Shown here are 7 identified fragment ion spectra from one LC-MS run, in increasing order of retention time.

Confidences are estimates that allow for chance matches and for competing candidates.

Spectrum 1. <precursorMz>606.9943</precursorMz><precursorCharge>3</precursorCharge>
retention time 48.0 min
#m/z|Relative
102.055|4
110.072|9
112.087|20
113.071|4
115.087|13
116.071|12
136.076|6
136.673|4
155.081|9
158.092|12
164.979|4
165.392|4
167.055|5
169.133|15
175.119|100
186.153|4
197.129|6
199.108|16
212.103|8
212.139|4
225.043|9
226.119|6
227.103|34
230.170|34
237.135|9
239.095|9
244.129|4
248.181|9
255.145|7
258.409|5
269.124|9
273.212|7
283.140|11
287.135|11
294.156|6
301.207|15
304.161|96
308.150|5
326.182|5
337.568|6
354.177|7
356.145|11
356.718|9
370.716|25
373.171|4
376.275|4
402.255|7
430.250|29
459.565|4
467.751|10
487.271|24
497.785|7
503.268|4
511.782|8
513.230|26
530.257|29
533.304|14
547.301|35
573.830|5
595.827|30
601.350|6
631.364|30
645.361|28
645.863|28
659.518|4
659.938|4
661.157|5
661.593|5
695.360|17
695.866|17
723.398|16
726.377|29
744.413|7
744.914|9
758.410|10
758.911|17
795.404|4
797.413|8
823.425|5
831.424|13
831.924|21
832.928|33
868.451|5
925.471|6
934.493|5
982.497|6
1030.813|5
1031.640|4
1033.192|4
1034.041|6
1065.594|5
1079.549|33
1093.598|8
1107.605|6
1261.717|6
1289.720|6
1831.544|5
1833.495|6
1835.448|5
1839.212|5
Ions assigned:
175.119  y_1
304.161  y_2
530.257  y_4
726.377  y_6
797.413  y_7
868.451  y_8
925.471  y_9
982.497  y_10
1079.549  y_11
695.360  y_14 2+
301.207  b_1
430.250  b_2
487.271  b_3
370.716  b_5 2+
511.782  b_9 2+
1093.598  b_10
547.301  b_10 2+
595.827  b_11 2+
1289.720  b_12
645.361  b_12 2+
758.410  b_14 2+
158.092  y_1-NH3
287.135  y_2-NH3
513.230  y_4-NH3
723.398  b_5-NH3
934.493  b_8-NH3
467.751  b_8-NH3 2+
503.268  b_9-NH3 2+
273.212  a_1
402.255  a_2
1065.594  a_10
1261.717  a_12
155.081  internal-GP
169.133  internal-PV-CO
197.129  internal-PV
199.108  internal-PE-CO
212.103  internal-PGG
227.103  internal-PE
283.140  internal-PGGA
354.177  internal-PGGAA
356.145  internal-PEE
102.055  Imm-E
112.087  Imm-R-NH3
230.170  intact tag
645.863  b_12 2+ M+1
695.866  y_14 2+ M+1
758.911  b_14 2+ M+1
Putative peptide: (tmt)-AEGPRPGGAAPVPEER (0.99)
Theoretical neutral mass: 1817.9587 Da | Precursor neutral mass: 1817.961 Da | Order taken from the database: P4-R5, P13-E14

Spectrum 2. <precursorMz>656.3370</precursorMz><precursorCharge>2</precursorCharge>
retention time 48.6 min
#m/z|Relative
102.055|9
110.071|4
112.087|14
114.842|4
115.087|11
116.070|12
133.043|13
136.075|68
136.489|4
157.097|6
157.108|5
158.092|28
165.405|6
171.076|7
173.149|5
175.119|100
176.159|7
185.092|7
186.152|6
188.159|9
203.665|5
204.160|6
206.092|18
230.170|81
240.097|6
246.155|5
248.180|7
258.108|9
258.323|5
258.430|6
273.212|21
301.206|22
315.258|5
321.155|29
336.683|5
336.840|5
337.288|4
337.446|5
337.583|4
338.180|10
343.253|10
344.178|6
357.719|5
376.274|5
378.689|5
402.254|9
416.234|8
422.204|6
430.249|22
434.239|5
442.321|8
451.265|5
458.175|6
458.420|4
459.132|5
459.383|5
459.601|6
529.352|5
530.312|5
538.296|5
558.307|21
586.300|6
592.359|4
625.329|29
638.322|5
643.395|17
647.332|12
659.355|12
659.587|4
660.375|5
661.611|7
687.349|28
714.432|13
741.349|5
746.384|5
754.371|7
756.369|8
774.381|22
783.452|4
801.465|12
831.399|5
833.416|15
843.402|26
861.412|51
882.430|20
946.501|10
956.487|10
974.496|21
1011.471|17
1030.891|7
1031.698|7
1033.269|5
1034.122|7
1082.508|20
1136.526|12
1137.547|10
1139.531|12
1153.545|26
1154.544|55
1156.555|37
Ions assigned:
175.119  y_1
338.180  y_2
451.265  y_3
538.296  y_4
625.329  y_5
754.371  y_6
882.430  y_7
1011.471  y_8
301.206  b_1
430.249  b_2
558.307  b_3
687.349  b_4
774.381  b_5
861.412  b_6
974.496  b_7
157.108  y_1-H2O
158.092  y_1-NH3
321.155  y_2-NH3
434.239  y_3-NH3
756.369  b_5-H2O
843.402  b_6-H2O
956.487  b_7-H2O
273.212  a_1
402.254  a_2
530.312  a_3
659.355  a_4
746.384  a_5
833.416  a_6
946.501  a_7
647.332  parent-H2O 2+
240.097  internal-EQ-H2O
258.108  internal-EQ
102.055  Imm-E
112.087  Imm-R-NH3
136.075  Imm-Y
230.170  intact tag
Putative peptide: (tmt)-AEQESSLYR (0.99)
Theoretical neutral mass: 1310.6669 Da | Precursor neutral mass: 1310.659 Da | Order taken from the database: none

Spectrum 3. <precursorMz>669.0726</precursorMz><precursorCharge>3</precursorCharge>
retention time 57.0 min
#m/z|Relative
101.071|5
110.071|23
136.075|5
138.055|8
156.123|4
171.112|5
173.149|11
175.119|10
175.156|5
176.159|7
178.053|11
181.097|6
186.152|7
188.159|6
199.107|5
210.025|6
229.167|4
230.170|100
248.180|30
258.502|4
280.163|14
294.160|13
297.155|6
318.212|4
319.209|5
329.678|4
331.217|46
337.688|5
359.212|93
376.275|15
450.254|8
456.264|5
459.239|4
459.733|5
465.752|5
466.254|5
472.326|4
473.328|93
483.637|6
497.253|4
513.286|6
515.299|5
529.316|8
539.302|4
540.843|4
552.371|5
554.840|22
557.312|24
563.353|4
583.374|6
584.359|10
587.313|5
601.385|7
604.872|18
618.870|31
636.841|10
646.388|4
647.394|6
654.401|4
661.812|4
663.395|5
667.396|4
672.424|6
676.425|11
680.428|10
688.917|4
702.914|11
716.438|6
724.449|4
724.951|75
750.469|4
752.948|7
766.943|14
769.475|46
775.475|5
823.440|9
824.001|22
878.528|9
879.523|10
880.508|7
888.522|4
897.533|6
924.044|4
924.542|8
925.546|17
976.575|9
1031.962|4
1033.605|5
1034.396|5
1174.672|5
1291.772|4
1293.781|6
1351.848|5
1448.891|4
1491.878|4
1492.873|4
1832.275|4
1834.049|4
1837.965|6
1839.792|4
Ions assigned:
376.275  y_1
473.328  y_2
601.385  y_3
672.424  y_4
769.475  y_5
897.533  y_6
1351.848  y_8
676.425  y_8 2+
1448.891  y_9
724.951  y_9 2+
483.637  y_9 3+
775.475  y_10 2+
824.001  y_11 2+
359.212  b_1
456.264  b_2
557.312  b_3
554.840  b_6 2+
618.870  b_7 2+
667.396  b_8 2+
702.914  b_9 2+
766.943  b_10 2+
583.374  y_3-H2O
584.359  y_3-NH3
880.508  y_6-NH3
716.438  y_9-NH3 2+
539.302  b_3-H2O
331.217  a_1
529.316  a_3
663.395  parent-NH3 3+
171.112  internal-PT-CO
181.097  internal-PT-H2O
199.107  internal-PT
297.155  internal-QPA
552.371  internal-PPK(tmt)
680.428  internal-PPK(tmt)Q
750.469  internal-PTPPK(tmt)
878.528  internal-PTPPK(tmt)Q
879.523  internal-PK(tmt)QPAQ
101.071  Imm-Q
230.170  intact tag
Putative peptide: (tmt)-EPTPPK(tmt)QPAQPK(tmt) (0.99)
Theoretical neutral mass: 2004.1976 Da | Precursor neutral mass: 2004.196 Da | Order taken from the database: P5-K6

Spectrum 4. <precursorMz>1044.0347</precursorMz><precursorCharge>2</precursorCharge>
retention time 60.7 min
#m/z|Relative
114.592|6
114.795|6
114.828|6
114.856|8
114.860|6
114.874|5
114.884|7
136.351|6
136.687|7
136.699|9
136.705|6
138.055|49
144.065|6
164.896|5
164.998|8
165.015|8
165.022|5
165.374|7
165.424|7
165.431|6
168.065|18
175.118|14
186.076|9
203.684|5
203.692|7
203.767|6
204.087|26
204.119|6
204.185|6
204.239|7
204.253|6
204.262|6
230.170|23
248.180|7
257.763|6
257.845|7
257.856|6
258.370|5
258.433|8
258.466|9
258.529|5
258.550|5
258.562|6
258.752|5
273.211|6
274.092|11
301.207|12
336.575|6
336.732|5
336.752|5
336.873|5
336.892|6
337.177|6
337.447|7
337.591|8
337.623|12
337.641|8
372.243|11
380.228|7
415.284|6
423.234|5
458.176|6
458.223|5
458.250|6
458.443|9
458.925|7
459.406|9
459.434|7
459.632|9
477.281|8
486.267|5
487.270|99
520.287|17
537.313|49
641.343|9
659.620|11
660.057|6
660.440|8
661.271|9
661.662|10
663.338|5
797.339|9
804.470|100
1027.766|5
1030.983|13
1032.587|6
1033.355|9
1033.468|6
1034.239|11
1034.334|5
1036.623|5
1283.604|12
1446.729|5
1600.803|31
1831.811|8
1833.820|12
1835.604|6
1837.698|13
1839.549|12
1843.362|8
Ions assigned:
175.118  y_1
537.313  y_5
804.470  y_8
1446.729  y_16
1600.803  y_18
301.207  b_1
372.243  b_2
487.270  b_3
641.343  b_5
1283.604  b_13
423.234  y_4-NH3
520.287  y_5-NH3
273.211  a_1
230.170  intact tag
Putative peptide: (tmt)-AADPGPGSGAASDPAVPPPAR (0.90)
Theoretical neutral mass: 2086.0646 Da | Precursor neutral mass: 2086.055 Da | Order taken from the database: P4-G5, P6-D13, P14-V16, P17-A20

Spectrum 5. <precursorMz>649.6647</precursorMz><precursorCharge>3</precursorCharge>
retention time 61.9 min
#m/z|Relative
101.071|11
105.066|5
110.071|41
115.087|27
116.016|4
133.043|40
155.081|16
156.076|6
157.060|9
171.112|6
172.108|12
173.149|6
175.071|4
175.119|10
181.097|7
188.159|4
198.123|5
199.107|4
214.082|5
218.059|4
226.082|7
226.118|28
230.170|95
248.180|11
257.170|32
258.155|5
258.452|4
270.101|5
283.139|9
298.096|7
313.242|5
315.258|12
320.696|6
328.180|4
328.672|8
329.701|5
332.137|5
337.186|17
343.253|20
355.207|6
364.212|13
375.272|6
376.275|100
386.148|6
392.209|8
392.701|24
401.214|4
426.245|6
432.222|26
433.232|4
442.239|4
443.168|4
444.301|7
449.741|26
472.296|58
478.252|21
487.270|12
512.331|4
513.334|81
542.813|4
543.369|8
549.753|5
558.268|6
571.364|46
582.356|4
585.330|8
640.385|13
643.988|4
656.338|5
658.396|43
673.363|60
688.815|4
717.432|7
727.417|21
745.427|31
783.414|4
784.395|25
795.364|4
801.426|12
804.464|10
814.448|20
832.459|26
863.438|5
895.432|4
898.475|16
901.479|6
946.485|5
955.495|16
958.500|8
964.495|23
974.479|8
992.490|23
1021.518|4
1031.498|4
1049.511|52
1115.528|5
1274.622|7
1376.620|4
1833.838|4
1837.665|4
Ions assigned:
376.275  y_1
513.334  y_2
257.170  y_2 2+
673.363  y_3
337.186  y_3 2+
801.426  y_4
401.214  y_4 2+
898.475  y_5
449.741  y_5 2+
955.495  y_6
478.252  y_6 2+
1115.528  y_7
558.268  y_7 2+
1376.620  y_10
688.815  y_10 2+
343.253  b_1
472.296  b_2
571.364  b_3
658.396  b_4
745.427  b_5
832.459  b_6
992.490  b_7
1049.511  b_8
1274.622  b_10
656.338  y_3-NH3
328.672  y_3-NH3 2+
783.414  y_4-H2O
784.395  y_4-NH3
392.701  y_4-NH3 2+
549.753  y_7-NH3 2+
640.385  b_4-H2O
727.417  b_5-H2O
814.448  b_6-H2O
974.479  b_7-H2O
1031.498  b_8-H2O
315.258  a_1
444.301  a_2
543.369  a_3
717.432  a_5
804.464  a_6
964.495  a_7
1021.518  a_8
643.988  parent-NH3 3+
155.081  internal-GP
157.060  internal-SS-H2O
175.071  internal-SS
198.123  internal-PQ-CO
218.059  internal-C(cam)G
226.118  internal-PQ
270.101  internal-C(cam)H-CO
283.139  internal-GPQ
298.096  internal-C(cam)H
386.148  internal-PQC(cam)
443.168  internal-C(cam)GPQ
101.071  Imm-Q
110.071  Imm-H
133.043  Imm-C(cam)
230.170  intact tag
Putative peptide: (tmt)-LEVSSSC(cam)GPQC(cam)HK(tmt) (0.99)
Theoretical neutral mass: 1945.9756 Da | Precursor neutral mass: 1945.972 Da | Order taken from the database: none

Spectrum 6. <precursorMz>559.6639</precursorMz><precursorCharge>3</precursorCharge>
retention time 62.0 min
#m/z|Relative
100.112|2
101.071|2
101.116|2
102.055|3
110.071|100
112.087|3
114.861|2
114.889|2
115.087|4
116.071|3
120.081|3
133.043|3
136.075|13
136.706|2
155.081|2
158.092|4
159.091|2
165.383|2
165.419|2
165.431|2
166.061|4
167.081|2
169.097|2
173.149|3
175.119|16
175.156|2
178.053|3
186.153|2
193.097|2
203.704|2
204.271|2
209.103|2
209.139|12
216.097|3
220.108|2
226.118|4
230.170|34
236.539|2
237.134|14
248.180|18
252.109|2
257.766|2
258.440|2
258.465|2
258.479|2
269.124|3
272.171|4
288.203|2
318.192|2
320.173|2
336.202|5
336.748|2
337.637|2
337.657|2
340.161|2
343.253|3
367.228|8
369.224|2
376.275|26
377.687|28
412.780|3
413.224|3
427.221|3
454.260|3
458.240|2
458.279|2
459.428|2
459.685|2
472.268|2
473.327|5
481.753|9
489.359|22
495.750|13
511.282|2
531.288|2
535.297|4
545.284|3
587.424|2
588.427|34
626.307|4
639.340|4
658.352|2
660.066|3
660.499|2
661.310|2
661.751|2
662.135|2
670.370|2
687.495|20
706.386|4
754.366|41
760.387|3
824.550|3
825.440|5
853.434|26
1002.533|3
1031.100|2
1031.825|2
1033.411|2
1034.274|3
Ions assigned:
376.275  y_1
489.359  y_2
588.427  y_3
687.495  y_4
824.550  y_5
412.780  y_5 2+
367.228  b_1
454.260  b_2
511.282  b_3
639.340  b_4
320.173  b_4 2+
754.366  b_5
377.687  b_5 2+
853.434  b_6
427.221  b_6 2+
495.750  b_7 2+
545.284  b_8 2+
825.440  a_6
209.139  internal-VH-CO
237.134  internal-VH
336.202  internal-VHV
101.071  Imm-Q
110.071  Imm-H
230.170  intact tag
Putative peptide: (tmt)-HSGQDVHVVLK(tmt) (0.99)
Theoretical neutral mass: 1675.9775 Da | Precursor neutral mass: 1675.970 Da | Order taken from the database: none

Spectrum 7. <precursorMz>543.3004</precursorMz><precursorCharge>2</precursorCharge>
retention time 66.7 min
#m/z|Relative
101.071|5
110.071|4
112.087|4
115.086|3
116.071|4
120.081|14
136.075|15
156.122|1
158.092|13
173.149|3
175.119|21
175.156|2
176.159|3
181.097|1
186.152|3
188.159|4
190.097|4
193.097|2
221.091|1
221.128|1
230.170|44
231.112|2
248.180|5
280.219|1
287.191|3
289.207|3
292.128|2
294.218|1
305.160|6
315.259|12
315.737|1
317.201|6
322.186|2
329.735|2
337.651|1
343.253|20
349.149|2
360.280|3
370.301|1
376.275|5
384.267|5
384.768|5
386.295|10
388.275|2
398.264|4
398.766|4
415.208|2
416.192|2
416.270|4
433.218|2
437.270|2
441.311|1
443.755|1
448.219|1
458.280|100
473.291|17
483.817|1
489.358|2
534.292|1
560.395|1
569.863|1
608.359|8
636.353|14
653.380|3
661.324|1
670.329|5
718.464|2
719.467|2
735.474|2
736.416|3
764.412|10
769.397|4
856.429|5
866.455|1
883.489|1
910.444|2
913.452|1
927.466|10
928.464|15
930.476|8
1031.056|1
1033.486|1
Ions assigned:
175.119  y_1
322.186  y_2
670.329  y_5
769.397  y_6
317.201  b_1
416.270  b_2
473.291  b_3
636.353  b_4
764.412  b_5
158.092  y_1-NH3
305.160  y_2-NH3
433.218  y_3-NH3
289.207  a_1
388.275  a_2
608.359  a_4
736.416  a_5
534.292  parent-H2O 2+
349.149  internal-GYQ
448.219  internal-VGYQ
101.071  Imm-Q
112.087  Imm-R-NH3
120.081  Imm-F
136.075  Imm-Y
230.170  intact tag
Putative peptide: (tmt)-SVGYQFR (0.99)
Theoretical neutral mass: 1084.5868 Da | Precursor neutral mass: 1084.586 Da | Order taken from the database: none

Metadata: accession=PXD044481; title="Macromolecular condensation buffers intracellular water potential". Derived from Mus musculus. Conditions of this sample: material: primary lung fibroblasts; tmt channels: control, hypoosmotic, hyperosmotic, low temperature, high temperature (duplicates) mixed in one run. The digesting enzyme was trypsin. Mass spectrometer: Q Exactive. Fragmentation method: HCD.